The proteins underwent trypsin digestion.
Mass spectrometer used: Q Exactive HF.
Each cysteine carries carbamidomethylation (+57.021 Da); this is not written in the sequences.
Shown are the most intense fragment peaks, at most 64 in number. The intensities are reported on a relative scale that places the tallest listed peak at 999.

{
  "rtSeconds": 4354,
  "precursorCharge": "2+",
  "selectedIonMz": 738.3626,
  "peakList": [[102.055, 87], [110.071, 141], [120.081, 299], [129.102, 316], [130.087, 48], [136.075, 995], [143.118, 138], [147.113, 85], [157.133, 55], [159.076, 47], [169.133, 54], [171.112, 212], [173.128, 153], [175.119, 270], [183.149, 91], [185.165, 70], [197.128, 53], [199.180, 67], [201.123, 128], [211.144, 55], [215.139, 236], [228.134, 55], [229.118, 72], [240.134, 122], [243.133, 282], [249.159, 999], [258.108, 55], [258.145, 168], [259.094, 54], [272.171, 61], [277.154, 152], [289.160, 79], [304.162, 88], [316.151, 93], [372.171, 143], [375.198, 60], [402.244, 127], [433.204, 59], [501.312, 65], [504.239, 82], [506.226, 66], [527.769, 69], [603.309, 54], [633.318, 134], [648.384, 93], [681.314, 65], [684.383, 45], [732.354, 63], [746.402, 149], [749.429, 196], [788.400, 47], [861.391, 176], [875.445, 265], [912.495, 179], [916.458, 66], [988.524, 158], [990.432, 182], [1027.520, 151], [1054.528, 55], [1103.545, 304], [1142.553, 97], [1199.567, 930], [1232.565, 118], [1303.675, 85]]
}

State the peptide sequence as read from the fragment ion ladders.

Taking the precursor at m/z 738.3626 with its charge of 2+, we get a neutral mass of 1474.711 Da.

y ladder, starting at 19.018 for water plus a proton, read from the C-terminus:
y1 175.119: +156.101 = R
y2 289.160: +114.041 = N
y3 402.244: +113.084 = L/I
y4 501.312: +99.068 = V
y5 648.384: +147.072 = F
y6 749.429: +101.045 = T
y7 912.495: +163.066 = Y
y8 1027.520: +115.025 = D
y9 1142.553: +115.033 = D
y10 1199.567: +57.014 = G
Last y ion to MH+: 276.15 = maybe L/I + Y; order not shown

From these steps alone: {276.15}GDDYTFVLNR. Leu and Ile weigh the same, so both are written L.

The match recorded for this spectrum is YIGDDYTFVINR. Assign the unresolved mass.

YI weighs 276.147, for the gap of 276.15.
Total: 1474.709 Da calculated, 1474.711 Da from the precursor.

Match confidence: 0.99
Assignments:
- 249.159: a2+
- 136.075: Y immonium
- 1199.567: y10+
- 120.081: F immonium
- 175.119: y1+
- 171.112: int(IG)
- 749.429: y6+
- 912.495: y7+
- 277.154: b2+
- 1027.520: y8+
- 143.118: int(IG-CO)
- 402.244: y3+
- 1142.553: y9+
- 648.384: y5+
- 289.160: y2+
- 501.312: y4+
- 228.134: int(IN)
Likely also present: IEELEEEVEAER, charge 2, m/z 737.85; its peaks: b2+ 243.133, y2+ 304.162, y3+ 375.198, y4+ 504.239, y5+ 603.309, y6+ 732.354, y7+ 861.391, y8+ 990.432, y10+ 1232.565